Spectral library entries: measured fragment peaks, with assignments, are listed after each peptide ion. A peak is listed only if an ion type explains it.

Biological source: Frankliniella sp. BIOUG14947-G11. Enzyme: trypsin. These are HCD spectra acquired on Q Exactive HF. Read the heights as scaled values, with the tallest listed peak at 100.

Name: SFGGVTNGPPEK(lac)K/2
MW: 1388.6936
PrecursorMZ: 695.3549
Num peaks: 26
120.081 17 imm. F
129.102 11 y_1-H2O
130.086 14 y_1-NH3
147.112 19 y_1
201.123 32 int. VT
207.112 81 a_2
235.107 24 b_2
262.119 8 int. FGG
292.129 10 b_3
331.139 11 b_4-H2O
347.228 24 y_2
349.149 20 b_4
420.223 23 a_5
448.219 9 b_5
573.324 16 y_4
663.311 6 b_7
670.375 47 y_5
720.330 7 b_8
727.398 60 y_6
841.442 35 y_7
925.460 9 y_8-NH3
942.487 100 y_8
1041.556 9 y_9
1098.574 14 y_10
1138.569 10 y_11-NH3
1155.598 58 y_11
Conf.: high

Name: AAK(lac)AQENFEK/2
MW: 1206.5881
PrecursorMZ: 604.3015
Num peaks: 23
115.087 18 a_2
129.102 6 y_1-H2O
130.086 5 y_1-NH3
143.081 12 b_2
147.113 12 y_1
244.165 10 int. AK(lac)-CO
258.144 6 y_2-H2O
272.160 13 int. AK(lac)
276.155 5 y_2
343.197 62 b_3
414.234 7 b_4
423.223 7 y_3
524.748 7 y_8-NH3 2+
533.263 27 y_8 2+
537.266 12 y_4
666.309 20 y_5
776.351 5 y_6-H2O
777.338 15 y_6-NH3
794.365 36 y_6
848.377 4 y_7-NH3
865.404 100 y_7
1065.519 25 y_8
1136.547 3 y_9
Conf.: high

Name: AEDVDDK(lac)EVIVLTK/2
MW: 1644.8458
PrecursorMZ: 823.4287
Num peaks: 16
129.102 39 y_1-H2O
147.113 33 y_1
173.092 33 a_2
201.087 43 b_2
248.160 44 y_2
314.207 19 int. VLT
316.114 100 b_3
361.244 44 y_3
460.313 29 y_4
573.396 20 y_5
645.233 17 b_6
672.462 26 y_6
801.503 31 y_7
1116.646 31 y_9
1231.674 72 y_10
1445.770 21 y_12
Conf.: high

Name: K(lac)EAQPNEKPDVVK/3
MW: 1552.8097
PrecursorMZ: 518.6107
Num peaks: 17
129.102 76 y_1-H2O
130.087 50 y_1-NH3
147.113 78 y_1
173.129 44 y_3 2+
302.171 49 a_2
312.155 36 b_2-H2O
330.165 44 b_2
341.146 21 int. PNE
401.201 26 b_3
504.770 21 y_9-NH3 2+
513.284 100 y_9 2+
529.260 27 b_4
557.329 51 y_5
612.832 51 y_11 2+
677.354 37 y_12 2+
928.511 19 y_8
1025.566 83 y_9
Conf.: high

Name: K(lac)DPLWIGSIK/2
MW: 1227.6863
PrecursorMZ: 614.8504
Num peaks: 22
129.103 8 y_1-H2O
130.086 4 y_1-NH3
147.113 10 y_1
173.128 25 a_1
183.149 12 int. PL-CO
211.144 8 int. PL
260.197 3 y_2
298.138 12 b_2-H2O
316.149 44 b_2
347.228 2 y_3
386.241 3 y_4-H2O
397.224 5 int. PLW
404.250 15 y_4
413.202 4 b_3
457.277 35 y_8 2+
517.333 14 y_5
526.287 5 b_4
703.413 26 y_6
712.364 6 b_5
816.497 11 y_7
913.547 100 y_8
1028.575 11 y_9
Conf.: high